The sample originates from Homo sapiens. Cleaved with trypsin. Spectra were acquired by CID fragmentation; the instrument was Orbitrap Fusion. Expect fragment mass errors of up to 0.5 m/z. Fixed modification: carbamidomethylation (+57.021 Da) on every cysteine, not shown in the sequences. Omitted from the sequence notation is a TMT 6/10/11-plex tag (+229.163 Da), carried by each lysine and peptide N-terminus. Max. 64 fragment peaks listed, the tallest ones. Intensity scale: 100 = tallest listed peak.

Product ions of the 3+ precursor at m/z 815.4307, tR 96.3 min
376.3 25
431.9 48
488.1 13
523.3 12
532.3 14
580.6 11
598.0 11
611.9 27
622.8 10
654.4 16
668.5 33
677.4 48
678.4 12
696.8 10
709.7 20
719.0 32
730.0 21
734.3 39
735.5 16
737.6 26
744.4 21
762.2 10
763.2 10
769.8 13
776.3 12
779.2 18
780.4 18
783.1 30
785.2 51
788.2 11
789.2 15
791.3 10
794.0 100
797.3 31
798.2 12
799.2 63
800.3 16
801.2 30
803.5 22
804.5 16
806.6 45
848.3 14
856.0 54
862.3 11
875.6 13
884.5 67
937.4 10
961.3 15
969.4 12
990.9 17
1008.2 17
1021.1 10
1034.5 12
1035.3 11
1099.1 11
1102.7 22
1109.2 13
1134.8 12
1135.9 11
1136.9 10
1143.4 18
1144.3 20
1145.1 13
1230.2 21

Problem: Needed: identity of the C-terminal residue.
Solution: K (lysine).

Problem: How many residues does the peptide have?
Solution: 15 amino acid residues.

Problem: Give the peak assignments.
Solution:
376.3: y1
523.3: y2
677.4: y4
734.3: y5
848.3: y6
862.3: b3
431.9: b3++
668.5: b7++
719.0: b8++
799.2: b9++
856.0: b10++
884.5: b11++
961.3: b13++
875.6: b11-H2O++
611.9: y9++ or b6++
678.4: y4 M+1

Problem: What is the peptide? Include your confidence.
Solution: KCDISCLTCNGPGFK
Certainty: 0.99
Next best: none